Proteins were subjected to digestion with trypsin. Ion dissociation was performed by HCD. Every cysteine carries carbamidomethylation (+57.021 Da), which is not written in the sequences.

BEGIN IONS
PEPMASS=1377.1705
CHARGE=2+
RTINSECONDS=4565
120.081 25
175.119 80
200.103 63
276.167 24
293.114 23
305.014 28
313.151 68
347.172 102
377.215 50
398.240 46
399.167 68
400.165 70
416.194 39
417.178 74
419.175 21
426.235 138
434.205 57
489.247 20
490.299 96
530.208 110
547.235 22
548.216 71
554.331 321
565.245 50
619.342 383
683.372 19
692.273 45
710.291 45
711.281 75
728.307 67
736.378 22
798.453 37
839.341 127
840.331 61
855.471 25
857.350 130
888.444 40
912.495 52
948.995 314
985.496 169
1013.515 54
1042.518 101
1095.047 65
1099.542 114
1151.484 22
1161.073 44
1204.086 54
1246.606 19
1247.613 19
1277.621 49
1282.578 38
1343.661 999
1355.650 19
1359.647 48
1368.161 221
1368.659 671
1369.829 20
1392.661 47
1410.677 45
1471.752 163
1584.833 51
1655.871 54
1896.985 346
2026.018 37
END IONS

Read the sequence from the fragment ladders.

A neutral mass of 2752.326 Da follows from the precursor at m/z 1377.1705 with charge 2+.

y ladder as read from the C-terminus, with water plus a proton (19.018) as the base:
y1 175.119: +156.101 = R
y2 276.167: +101.048 = T
y3 377.215: +101.048 = T
y4 490.299: +113.084 = L/I
y5 619.342: +129.043 = E
y(n) 888.444: +269.102 = residues not identified by this step
y(n) 985.496: +97.052 = P
y(n) 1042.518: +57.022 = G
y(n) 1099.542: +57.024 = G
y(n) 1246.606: +147.064 = F
y(n) 1343.661: +97.055 = P
y(n) 1471.752: +128.091 = K
y(n) 1584.833: +113.081 = L/I
y(n) 1655.871: +71.038 = A
y(n) 1896.985: +241.114 = residues not identified by this step
y(n) 2026.018: +129.033 = E
Intact peptide (MH+) less the final y ion: 727.32 = residues not identified by this step

Start at 1.007 (a proton) and follow the b series from the N-terminus:
b2 200.103: +199.096 = possibly A + Q (order not shown)
b3 347.172: +147.069 = F
b4 434.205: +87.033 = S
b5 565.245: +131.040 = M
b6 728.307: +163.062 = Y
b7 857.350: +129.043 = E
b(n) 1282.578: +425.228 = residues not identified by this step
b(n) 1410.677: +128.099 = K

That gives <gap 199.096>FSMYE<gap 241.114>ALKPFGGP<gap 269.102>ELTTR; these steps do not settle the rest. I and L are not distinguished.

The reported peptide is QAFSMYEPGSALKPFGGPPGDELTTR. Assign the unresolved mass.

- QA: calculated 199.096, observed 199.096
- PGS: calculated 241.106, observed 241.114
- PGD: calculated 269.101, observed 269.102
The whole peptide comes to 2752.317 Da, against 2752.326 measured.

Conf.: 99%
Fragment matches: F immonium at 120.081 | y(1) at 175.119 | b(2) at 200.103 | y(2) at 276.167 | int(YE) at 293.114 | int(PGSA) at 313.151 | b(3) at 347.172 | y(3) at 377.215 | b(4)-H2O at 416.194 | b(4)-NH3 at 417.178 | int(PGSAL) at 426.235 | b(4) at 434.205 | y(4) at 490.299 | b(5)-H2O at 547.235 | b(5)-NH3 at 548.216 | int(PGSALK) at 554.331 | b(5) at 565.245 | y(5) at 619.342 | b(6)-H2O at 710.291 | b(6)-NH3 at 711.281 | b(6) at 728.307 | y(14) 2+ at 736.378 | b(7)-H2O at 839.341 | b(7)-NH3 at 840.331 | b(7) at 857.350 | y(8) at 888.444 | y(19) 2+ at 948.995 | y(9) at 985.496 | y(20) 2+ at 1013.515 | y(10) at 1042.518 | y(21) 2+ at 1095.047 | y(11) at 1099.542 | b(11)-H2O at 1151.484 | y(23) 2+ at 1204.086 | y(12) at 1246.606 | y(12) iso1 at 1247.613 | y(24) 2+ at 1277.621 | b(12) at 1282.578 | y(13) at 1343.661 | parent-H2O 2+ at 1368.161 | parent-NH3 2+ at 1368.659 | b(13)-H2O at 1392.661 | b(13) at 1410.677 | y(14) at 1471.752 | y(15) at 1584.833 | y(16) at 1655.871 | y(19) at 1896.985 | y(20) at 2026.018